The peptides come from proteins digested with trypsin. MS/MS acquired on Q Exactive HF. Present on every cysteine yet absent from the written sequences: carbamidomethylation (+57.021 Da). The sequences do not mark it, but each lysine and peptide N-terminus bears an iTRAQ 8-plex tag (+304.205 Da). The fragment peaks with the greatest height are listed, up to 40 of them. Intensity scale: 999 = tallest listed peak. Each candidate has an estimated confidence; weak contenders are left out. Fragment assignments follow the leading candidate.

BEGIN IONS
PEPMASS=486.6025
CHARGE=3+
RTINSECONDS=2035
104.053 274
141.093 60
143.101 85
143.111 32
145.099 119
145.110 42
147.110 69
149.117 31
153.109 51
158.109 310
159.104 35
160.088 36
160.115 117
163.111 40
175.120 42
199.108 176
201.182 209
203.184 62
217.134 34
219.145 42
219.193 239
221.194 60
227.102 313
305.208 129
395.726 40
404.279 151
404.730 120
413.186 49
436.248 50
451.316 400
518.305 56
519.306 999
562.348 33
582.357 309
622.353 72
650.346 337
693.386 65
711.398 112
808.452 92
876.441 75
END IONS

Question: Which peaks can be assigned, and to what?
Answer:
y1 451.316
y2 582.357
y3 711.398
y4 808.452
y4^2 404.730
b1 404.279
b2 519.306
b3 650.346
b5 876.441
y3-H2O 693.386
y4-H2O^2 395.726
a3 622.353
int. PE-CO 199.108
int. PE 227.102
imm(M) 104.053

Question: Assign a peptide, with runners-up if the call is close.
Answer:
1) VDMPEMK: 99%

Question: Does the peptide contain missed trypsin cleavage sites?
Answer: None present.